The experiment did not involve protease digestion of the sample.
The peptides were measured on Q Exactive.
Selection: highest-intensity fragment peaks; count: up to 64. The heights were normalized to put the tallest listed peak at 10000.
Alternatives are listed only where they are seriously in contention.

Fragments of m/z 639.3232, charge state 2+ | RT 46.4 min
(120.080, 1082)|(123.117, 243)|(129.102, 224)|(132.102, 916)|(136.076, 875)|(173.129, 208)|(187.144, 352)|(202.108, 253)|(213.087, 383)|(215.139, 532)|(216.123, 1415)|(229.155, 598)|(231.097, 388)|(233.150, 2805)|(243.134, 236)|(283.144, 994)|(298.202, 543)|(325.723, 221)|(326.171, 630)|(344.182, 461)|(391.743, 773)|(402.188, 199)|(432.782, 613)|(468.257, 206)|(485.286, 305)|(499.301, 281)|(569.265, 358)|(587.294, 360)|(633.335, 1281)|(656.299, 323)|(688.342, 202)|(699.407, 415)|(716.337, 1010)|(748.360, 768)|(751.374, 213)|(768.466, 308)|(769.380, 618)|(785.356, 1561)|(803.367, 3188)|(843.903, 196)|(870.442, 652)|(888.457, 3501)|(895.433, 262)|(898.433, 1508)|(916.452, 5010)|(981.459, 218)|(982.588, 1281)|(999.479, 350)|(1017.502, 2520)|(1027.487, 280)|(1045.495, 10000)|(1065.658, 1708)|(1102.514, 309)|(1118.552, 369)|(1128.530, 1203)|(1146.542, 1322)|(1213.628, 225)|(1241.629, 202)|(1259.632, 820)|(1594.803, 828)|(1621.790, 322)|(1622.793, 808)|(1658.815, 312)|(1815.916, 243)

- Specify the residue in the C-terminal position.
  Leucine or isoleucine [L/I].

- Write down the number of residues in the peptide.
  Peptide length = 11 residues.

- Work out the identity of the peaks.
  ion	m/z
y1 +L	132.102
y2 +T	233.150
b5	587.294
b6 +E	716.337
b7 +S	803.367
b7(2+)	402.188
b8 +L	916.452
b9 +E	1045.495
b10 +T	1146.542
y2-H2O	215.139
y3-H2O	344.182
b7-H2O	785.356
b8-H2O	898.433
b9-H2O	1027.487
b10-H2O	1128.530
a6	688.342
a8	888.457
a9	1017.502
a10	1118.552
ET-H2O internal	213.087
ET internal	231.097
LE internal	243.134
PRGEE internal	569.265
PRGEES internal	656.299
immonium F	120.080

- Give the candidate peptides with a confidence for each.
  FPRGEESLETL
Estimated probability: 99%
Alternative assignments: -

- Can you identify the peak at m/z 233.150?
  What appears at m/z 233.150 is y2, namely the last 2 residues (TL), charge 1+.

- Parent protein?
  Nesprin-3 (SYNE3, Q6ZMZ3), residues 269 to 279.

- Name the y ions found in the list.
  y1 and y2.